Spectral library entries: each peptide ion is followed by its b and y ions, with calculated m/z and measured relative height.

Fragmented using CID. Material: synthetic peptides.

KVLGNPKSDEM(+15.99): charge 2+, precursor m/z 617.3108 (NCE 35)
228.171 | 6 [b2] / 295.096 | 9 [y2] / 313.129 | 3 [y5(2+)] / 341.255 | 11 [b3] / 398.276 | 6 [b4] / 410.123 | 3 [y3] / 470.267 | 11 [b9(2+)] / 497.155 | 14 [y4] / 503.729 | 6 [y9(2+)] / 512.319 | 17 [b5] /
534.788 | 23 [b10(2+)] / 553.263 | 14 [y10(2+)] / 609.372 | 49 [b6] / 625.250 | 3 [y5] / 722.303 | 97 [y6] / 737.467 | 34 [b7] / 824.499 | 6 [b8] / 836.345 | 14 [y7] / 893.367 | 57 [y8] / 939.526 | 49 [b9] /
1006.451 | 100 [y9] / 1068.568 | 29 [b10] / 1105.519 | 43 [y10]

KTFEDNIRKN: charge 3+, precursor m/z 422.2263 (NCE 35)
230.150 | 1 [b2] / 265.674 | 2 [y4(2+)] / 322.696 | 17 [y5(2+)] / 380.209 | 8 [y6(2+)] / 417.257 | 6 [y3] / 444.730 | 7 [y7(2+)] / 506.261 | 2 [b4] / 518.265 | 59 [y8(2+)] / 530.341 | 3 [y4] / 568.788 | 100 [y9(2+)] /
621.288 | 3 [b5] / 644.384 | 2 [y5] / 735.331 | 1 [b6] / 759.411 | 2 [y6] / 888.453 | 2 [y7]

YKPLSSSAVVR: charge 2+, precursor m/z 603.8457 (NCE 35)
292.166 | 19 [b2] / 458.267 | 17 [y9(2+)] / 522.314 | 2 [y10(2+)] / 618.357 | 3 [y6] / 705.389 | 8 [y7] / 818.473 | 2 [y8] / 834.436 | 1 [b8] / 915.526 | 100 [y9]

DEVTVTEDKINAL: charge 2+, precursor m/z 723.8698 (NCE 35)
245.077 | 7 [b2] / 317.182 | 5 [y3] / 344.145 | 7 [b3] / 430.266 | 2 [y4] / 445.193 | 7 [b4] / 509.240 | 2 [b9(2+)] / 544.261 | 10 [b5] / 552.301 | 1 [y10(2+)] / 558.361 | 4 [y5] / 565.782 | 3 [b10(2+)] /
601.835 | 12 [y11(2+)] / 622.804 | 15 [b11(2+)] / 645.309 | 9 [b6] / 658.322 | 100 [b12(2+)] / 666.356 | 11 [y12(2+)] / 673.388 | 11 [y6] / 774.352 | 4 [b7] / 802.430 | 12 [y7] / 889.379 | 4 [b8] / 903.478 | 55 [y8] /
1002.547 | 11 [y9] / 1017.474 | 8 [b9] / 1103.594 | 15 [y10] / 1130.558 | 25 [b10] / 1202.663 | 8 [y11] / 1244.600 | 16 [b11] / 1315.638 | 2 [b12]

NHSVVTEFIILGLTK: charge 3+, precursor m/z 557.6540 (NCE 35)
248.160 | 8 [y2] / 319.666 | 1 [b6(2+)] / 322.721 | 3 [y6(2+)] / 361.245 | 13 [y3] / 379.263 | 11 [y7(2+)] / 384.188 | 6 [b7(2+)] / 418.266 | 86 [y4] / 438.210 | 1 [b4] / 452.797 | 15 [y8(2+)] / 457.722 | 38 [b8(2+)] /
514.264 | 80 [b9(2+)] / 517.318 | 2 [y9(2+)] / 531.350 | 33 [y5] / 537.278 | 11 [b5] / 567.842 | 1 [y10(2+)] / 570.806 | 73 [b10(2+)] / 627.348 | 100 [b11(2+)] / 638.326 | 3 [b6] / 644.434 | 53 [y6] / 655.859 | 16 [b12(2+)] /
710.427 | 1 [y13(2+)] / 712.401 | 20 [b13(2+)] / 757.518 | 20 [y7] / 762.925 | 19 [b14(2+)] / 767.368 | 12 [b7] / 904.587 | 7 [y8] / 914.437 | 23 [b8] / 1027.521 | 9 [b9] / 1140.605 | 4 [b10]

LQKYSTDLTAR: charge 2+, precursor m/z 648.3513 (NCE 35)
242.150 | 16 [b2] / 246.156 | 1 [y2] / 347.204 | 3 [y3] / 370.245 | 5 [b3] / 460.288 | 23 [y4] / 527.780 | 100 [y9(2+)] / 533.308 | 25 [b4] / 575.315 | 7 [y5] / 591.809 | 7 [y10(2+)] / 620.340 | 4 [b5] /
676.362 | 13 [y6] / 721.388 | 2 [b6] / 763.394 | 67 [y7] / 836.415 | 11 [b7] / 926.458 | 94 [y8] / 949.499 | 2 [b8] / 1050.547 | 1 [b9] / 1054.553 | 52 [y9] / 1121.584 | 1 [b10]

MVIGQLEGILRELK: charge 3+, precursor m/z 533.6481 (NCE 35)
231.116 | 10 [b2] / 344.200 | 1 [b3] / 599.861 | 1 [y10(2+)] / 628.372 | 12 [y11(2+)] / 670.374 | 2 [b12(2+)] / 684.914 | 100 [y12(2+)] / 734.448 | 14 [y13(2+)]

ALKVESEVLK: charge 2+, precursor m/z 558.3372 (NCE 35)
185.128 | 2 [b2] / 260.197 | 3 [y2] / 313.223 | 5 [b3] / 359.265 | 5 [y3] / 412.292 | 23 [b4] / 466.277 | 100 [y8(2+)] / 488.308 | 2 [y4] / 522.819 | 11 [y9(2+)] / 541.334 | 10 [b5] / 575.340 | 12 [y5] /
704.383 | 48 [y6] / 757.409 | 4 [b7] / 803.451 | 71 [y7] / 856.477 | 6 [b8] / 931.546 | 17 [y8] / 969.562 | 8 [b9]

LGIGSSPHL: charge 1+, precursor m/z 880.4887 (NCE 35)
269.161 | 14 [y2] / 366.214 | 100 [y3] / 453.246 | 7 [y4] / 515.282 | 3 [b6] / 540.278 | 10 [y5] / 597.299 | 35 [y6] / 612.335 | 7 [b7] / 710.383 | 33 [y7] / 749.394 | 99 [b8] / 767.405 | 52 [y8]

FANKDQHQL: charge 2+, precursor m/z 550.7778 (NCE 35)
219.113 | 14 [b2] / 260.160 | 7 [y2] / 333.156 | 4 [b3] / 384.704 | 4 [y6(2+)] / 397.219 | 13 [y3] / 421.201 | 11 [b7(2+)] / 441.725 | 49 [y7(2+)] / 461.251 | 22 [b4] / 477.244 | 28 [y8(2+)] / 485.230 | 100 [b8(2+)] /
525.278 | 26 [y4] / 576.278 | 52 [b5] / 640.305 | 33 [y5] / 704.336 | 9 [b6] / 768.400 | 11 [y6] / 841.395 | 37 [b7] / 882.443 | 17 [y7] / 953.480 | 1 [y8]

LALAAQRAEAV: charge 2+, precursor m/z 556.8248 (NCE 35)
185.128 | 4 [b2] / 189.123 | 10 [y2] / 298.213 | 6 [b3] / 318.166 | 3 [y3] / 362.727 | 2 [b7(2+)] / 369.250 | 8 [b4] / 372.704 | 2 [y7(2+)] / 389.203 | 3 [y4] / 398.245 | 5 [b8(2+)] / 408.222 | 2 [y8(2+)] /
440.287 | 16 [b5] / 462.767 | 37 [b9(2+)] / 464.764 | 23 [y9(2+)] / 498.285 | 100 [b10(2+)] / 500.283 | 6 [y10(2+)] / 545.304 | 8 [y5] / 568.345 | 2 [b6] / 673.363 | 15 [y6] / 724.446 | 8 [b7] / 744.400 | 19 [y7] /
795.484 | 13 [b8] / 815.437 | 14 [y8] / 924.526 | 41 [b9] / 928.521 | 6 [y9] / 995.563 | 12 [b10]

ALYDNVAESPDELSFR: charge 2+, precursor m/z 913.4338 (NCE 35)
322.187 | 2 [y2] / 409.219 | 7 [y3] / 463.219 | 3 [b4] / 522.303 | 13 [y4] / 577.262 | 3 [b5] / 651.346 | 10 [y5] / 676.330 | 20 [b6] / 739.842 | 3 [y13(2+)] / 747.367 | 8 [b7] / 766.373 | 16 [y6] /
821.373 | 22 [y14(2+)] / 863.426 | 100 [y7] / 876.410 | 26 [b8] / 877.915 | 9 [y15(2+)] / 950.458 | 76 [y8] / 963.442 | 28 [b9] / 1060.495 | 3 [b10] / 1079.500 | 34 [y9] / 1150.537 | 72 [y10] / 1175.521 | 3 [b11] /
1249.606 | 10 [y11] / 1304.564 | 8 [b12] / 1363.649 | 6 [y12] / 1417.648 | 7 [b13] / 1478.676 | 5 [y13] / 1504.680 | 2 [b14] / 1651.749 | 2 [b15]

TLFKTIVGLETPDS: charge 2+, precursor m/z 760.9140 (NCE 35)
318.130 | 58 [y3] / 362.207 | 2 [b3] / 419.177 | 38 [y4] / 490.302 | 3 [b4] / 548.220 | 29 [y5] / 591.350 | 2 [b5] / 602.353 | 4 [b11(2+)] / 653.848 | 27 [y12(2+)] / 661.304 | 5 [y6] / 704.434 | 21 [b6] /
708.393 | 8 [b13(2+)] / 718.325 | 82 [y7] / 803.503 | 100 [b7] / 817.394 | 26 [y8] / 860.524 | 7 [b8] / 930.478 | 3 [y9] / 973.608 | 91 [b9] / 1031.526 | 8 [y10] / 1102.651 | 57 [b10] / 1159.620 | 4 [y11] /
1203.698 | 61 [b11] / 1306.689 | 5 [y12]